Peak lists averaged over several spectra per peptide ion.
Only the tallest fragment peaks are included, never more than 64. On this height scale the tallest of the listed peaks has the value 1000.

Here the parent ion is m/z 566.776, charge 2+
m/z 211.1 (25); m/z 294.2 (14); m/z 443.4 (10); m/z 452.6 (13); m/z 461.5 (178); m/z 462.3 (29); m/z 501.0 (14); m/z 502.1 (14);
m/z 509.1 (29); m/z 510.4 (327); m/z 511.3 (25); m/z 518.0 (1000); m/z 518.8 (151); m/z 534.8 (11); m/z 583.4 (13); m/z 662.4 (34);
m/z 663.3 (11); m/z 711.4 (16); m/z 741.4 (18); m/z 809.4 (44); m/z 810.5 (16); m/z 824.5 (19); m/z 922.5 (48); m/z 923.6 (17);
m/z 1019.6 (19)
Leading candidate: IPLFS[+79.9663]NSFK
Conf.: 70%
Also possible: IPLFSNS[+79.9663]FK (30%)
These differ only in where the modification sits.
Peak assignments (best match): 211.1 [b2] | 294.2 [y2] | 461.5 [y8-H3PO4++] | 510.4 [y8++] | 518.0 [parent-H3PO4++] | 662.4 [y5] | 663.3 [y5 isotope] | 711.4 [y6-H3PO4] | 809.4 [y6] | 810.5 [y6 isotope] | 824.5 [y7-H3PO4] | 922.5 [y7] | 923.6 [y7 isotope]

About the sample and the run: The sample under study is from Plasmodium falciparum. Method used for fragmentation: CID. Fragment masses are of low resolution, good to about 0.5 m/z.